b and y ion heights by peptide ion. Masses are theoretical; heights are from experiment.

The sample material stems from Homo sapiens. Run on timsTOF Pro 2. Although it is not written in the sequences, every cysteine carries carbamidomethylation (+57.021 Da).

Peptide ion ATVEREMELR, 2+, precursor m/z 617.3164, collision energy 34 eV
• 288.203|58.35 [y(2)+]
• 548.286|23.80 [y(4)+]
• 557.304|100.00 [b(5)+]
• 677.329|67.87 [y(5)+]
• 686.347|27.39 [b(6)+]
• 817.387|11.90 [b(7)+]
• 946.430|44.04 [b(8)+]
• 962.472|32.15 [y(7)+]
• 1059.514|14.28 [b(9)+]
• 1061.541|27.39 [y(8)+]

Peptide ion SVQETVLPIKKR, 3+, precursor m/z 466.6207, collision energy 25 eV
• 321.227|51.03 [y(5)++]
• 377.769|52.05 [y(6)++]
• 427.303|61.23 [y(7)++]
• 431.309|51.03 [y(3)+]
• 444.209|52.05 [b(4)+]
• 477.827|53.08 [y(8)++]
• 542.348|74.51 [y(9)++]
• 544.393|23.47 [y(4)+]
• 545.257|13.27 [b(5)+]
• 606.377|11.22 [y(10)++]
• 641.446|100.00 [y(5)+]
• 754.530|58.15 [y(6)+]
• 853.598|50.00 [y(7)+]
• 954.646|24.49 [y(8)+]
• 1083.688|12.24 [y(9)+]

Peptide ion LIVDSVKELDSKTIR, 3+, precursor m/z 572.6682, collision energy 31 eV
• 227.175|49.39 [b(2)+]
• 288.203|40.75 [y(2)+]
• 302.692|55.57 [y(5)++]
• 360.206|56.79 [y(6)++]
• 389.251|75.29 [y(3)+]
• 499.300|14.82 [b(9)++]
• 517.346|55.57 [y(4)+]
• 545.317|58.01 [y(9)++]
• 594.851|27.15 [y(10)++]
• 600.330|86.43 [b(11)++]
• 604.378|13.57 [y(5)+]
• 638.367|72.85 [y(11)++]
• 695.880|64.21 [y(12)++]
• 719.405|55.57 [y(6)+]
• 745.415|100.00 [y(13)++]
• 801.957|50.63 [y(14)++]
• 832.489|54.30 [y(7)+]
• 884.509|30.86 [b(8)+]
• 961.531|55.57 [y(8)+]
• 1089.626|25.93 [y(9)+]
• 1112.620|44.43 [b(10)+]
• 1188.695|49.39 [y(10)+]
• 1275.727|61.72 [y(11)+]

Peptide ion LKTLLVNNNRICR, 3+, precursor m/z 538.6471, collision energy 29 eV
• 242.186|29.13 [b(2)+]
• 335.150|33.98 [y(2)+]
• 343.234|38.84 [b(3)+]
• 448.234|100.00 [y(3)+]
• 473.735|85.45 [y(7)++]
• 523.270|35.91 [y(8)++]
• 579.812|53.42 [y(9)++]
• 636.354|53.42 [y(10)++]
• 686.878|89.31 [y(11)++]
• 750.925|41.75 [y(12)++]

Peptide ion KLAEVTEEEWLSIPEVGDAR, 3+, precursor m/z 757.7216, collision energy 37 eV
• 246.156|100.00 [y(2)+]
• 372.188|51.22 [y(7)++]
• 418.204|33.06 [y(4)+]
• 428.730|17.36 [y(8)++]
• 515.259|23.14 [b(9)++]
• 517.273|38.01 [y(5)+]
• 541.334|8.26 [b(5)+]
• 646.315|8.26 [y(6)+]
• 708.356|35.55 [b(12)++]
• 743.368|61.96 [y(7)+]
• 900.467|27.27 [b(8)+]
• 943.484|69.43 [y(9)+]
• 1015.489|8.26 [y(18)++]
• 1029.510|67.77 [b(9)+]
• 1215.589|47.92 [b(10)+]

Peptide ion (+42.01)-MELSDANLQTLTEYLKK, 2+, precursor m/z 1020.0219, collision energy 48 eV
• 303.101|94.04 [b(2)+]
• 388.292|70.17 [y(3)+]
• 416.185|100.00 [b(3)+]
• 503.217|35.82 [b(4)+]
• 551.355|91.06 [y(4)+]
• 689.281|53.71 [b(6)+]
• 781.445|37.30 [y(6)+]
• 803.324|14.93 [b(7)+]
• 916.408|35.82 [b(8)+]
• 995.577|19.40 [y(8)+]
• 1123.636|38.79 [y(9)+]
• 1236.720|16.42 [y(10)+]
• 1350.763|61.18 [y(11)+]
• 1623.859|16.42 [y(14)+]

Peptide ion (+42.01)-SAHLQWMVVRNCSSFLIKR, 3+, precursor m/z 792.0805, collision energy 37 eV
• 338.146|100.00 [b(3)+]
• 416.298|5.26 [y(3)+]
• 451.230|23.93 [b(4)+]
• 579.289|22.01 [b(5)+]
• 625.827|22.96 [b(10)++]
• 640.848|24.40 [y(10)++]
• 676.450|11.48 [y(5)+]
• 739.917|18.66 [y(12)++]
• 762.864|12.44 [b(12)++]
• 763.482|37.33 [y(6)+]
• 765.368|22.96 [b(6)+]
• 805.437|17.22 [y(13)++]
• 850.515|11.00 [y(7)+]
• 898.477|32.54 [y(14)++]
• 923.430|22.49 [b(15)++]
• 962.506|25.37 [y(15)++]
• 1019.048|25.37 [y(16)++]
• 1087.577|22.01 [y(17)++]
• 1123.096|11.00 [y(18)++]
• 1124.588|17.70 [y(9)+]

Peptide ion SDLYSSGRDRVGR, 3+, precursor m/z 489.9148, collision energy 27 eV
• 203.066|48.78 [b(2)+]
• 244.159|36.60 [y(4)++]
• 331.209|37.79 [y(3)+]
• 408.233|51.22 [y(7)++]
• 487.310|52.44 [y(4)+]
• 495.265|100.00 [y(9)++]
• 576.797|75.59 [y(10)++]
• 602.337|85.35 [y(5)+]
• 633.339|51.22 [y(11)++]
• 690.853|62.21 [y(12)++]
• 758.438|36.60 [y(6)+]
• 981.427|80.47 [b(9)+]

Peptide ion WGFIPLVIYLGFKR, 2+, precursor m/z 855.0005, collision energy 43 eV
• 244.108|42.70 [b(2)+]
• 391.176|99.41 [b(3)+]
• 450.282|35.96 [y(3)+]
• 504.261|58.98 [b(4)+]
• 507.304|41.58 [y(4)+]
• 620.388|6.18 [y(5)+]
• 714.397|24.72 [b(6)+]
• 783.451|17.98 [y(6)+]
• 896.535|35.96 [y(7)+]
• 995.604|11.24 [y(8)+]
• 1108.688|32.03 [y(9)+]
• 1205.740|100.00 [y(10)+]
• 1318.825|19.10 [y(11)+]
• 1522.914|14.05 [y(13)+]

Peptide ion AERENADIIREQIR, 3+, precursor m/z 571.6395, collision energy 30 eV
• 416.262|10.53 [y(3)+]
• 450.215|100.00 [b(8)++]
• 464.290|69.48 [y(7)++]
• 545.304|65.28 [y(4)+]
• 557.322|44.21 [y(9)++]
• 614.344|32.64 [y(10)++]
• 713.358|55.81 [b(12)++]
• 769.900|24.21 [b(13)++]
• 786.338|50.54 [b(7)+]
• 1012.506|14.73 [b(9)+]

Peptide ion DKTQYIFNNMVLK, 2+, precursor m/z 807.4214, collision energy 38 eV
• 244.129|33.33 [b(2)+]
• 260.197|16.66 [y(2)+]
• 345.177|80.57 [b(3)+]
• 359.265|16.66 [y(3)+]
• 473.235|47.22 [b(4)+]
• 490.306|31.93 [y(4)+]
• 604.349|15.28 [y(5)+]
• 636.299|30.57 [b(5)+]
• 718.392|40.28 [y(6)+]
• 749.383|70.85 [b(6)+]
• 865.460|100.00 [y(7)+]
• 978.544|48.61 [y(8)+]
• 1010.494|58.35 [b(8)+]
• 1141.607|15.28 [y(9)+]
• 1255.578|15.28 [b(10)+]
• 1269.666|15.28 [y(10)+]
• 1354.646|27.78 [b(11)+]
• 1370.714|15.28 [y(11)+]
• 1467.730|79.15 [b(12)+]

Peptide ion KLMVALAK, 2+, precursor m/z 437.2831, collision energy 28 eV
• 218.150|37.40 [y(2)+]
• 242.186|8.40 [b(2)+]
• 331.234|46.56 [y(3)+]
• 373.227|18.32 [b(3)+]
• 402.271|90.82 [y(4)+]
• 472.295|41.21 [b(4)+]
• 501.340|62.60 [y(5)+]
• 543.332|24.43 [b(5)+]
• 632.380|100.00 [y(6)+]
• 656.416|46.56 [b(6)+]
• 727.453|17.55 [b(7)+]
• 745.464|30.54 [y(7)+]